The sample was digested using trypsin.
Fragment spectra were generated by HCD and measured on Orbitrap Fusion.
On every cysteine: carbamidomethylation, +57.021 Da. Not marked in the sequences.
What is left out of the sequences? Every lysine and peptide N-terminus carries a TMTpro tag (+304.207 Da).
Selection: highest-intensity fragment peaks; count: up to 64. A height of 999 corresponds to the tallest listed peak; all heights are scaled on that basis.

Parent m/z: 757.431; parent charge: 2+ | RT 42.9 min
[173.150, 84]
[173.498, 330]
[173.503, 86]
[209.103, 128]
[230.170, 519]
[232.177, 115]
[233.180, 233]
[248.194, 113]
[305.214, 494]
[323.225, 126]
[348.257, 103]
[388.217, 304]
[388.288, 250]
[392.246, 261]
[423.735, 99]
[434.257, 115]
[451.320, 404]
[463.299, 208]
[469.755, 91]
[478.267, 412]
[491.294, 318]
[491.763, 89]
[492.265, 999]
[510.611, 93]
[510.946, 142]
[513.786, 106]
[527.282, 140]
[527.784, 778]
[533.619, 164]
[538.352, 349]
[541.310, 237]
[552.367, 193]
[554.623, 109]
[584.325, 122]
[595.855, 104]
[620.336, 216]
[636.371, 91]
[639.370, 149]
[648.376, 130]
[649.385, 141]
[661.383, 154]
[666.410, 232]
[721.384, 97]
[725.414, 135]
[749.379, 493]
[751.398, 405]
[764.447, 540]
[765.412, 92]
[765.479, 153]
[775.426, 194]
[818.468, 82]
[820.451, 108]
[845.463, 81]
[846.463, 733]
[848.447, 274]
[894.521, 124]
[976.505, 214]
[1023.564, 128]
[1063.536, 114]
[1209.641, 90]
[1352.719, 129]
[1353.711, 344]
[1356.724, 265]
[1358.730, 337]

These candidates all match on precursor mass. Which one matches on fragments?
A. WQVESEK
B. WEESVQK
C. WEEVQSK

C, namely WEEVQSK. The counts of b and y ions that match are 4 for A, 8 for B and 12 for C.

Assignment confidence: very high, 99%
What each peak is: [(305.214, "cleaved tag"), (451.320, "y1"), (463.299, "a1"), (491.294, "b1"), (538.352, "y2"), (620.336, "b2"), (649.385, "y3-NH3"), (666.410, "y3"), (721.384, "a3"), (749.379, "b3"), (765.479, "y4"), (820.451, "a4"), (848.447, "b4"), (894.521, "y5"), (976.505, "b5"), (1023.564, "y6"), (1063.536, "b6")]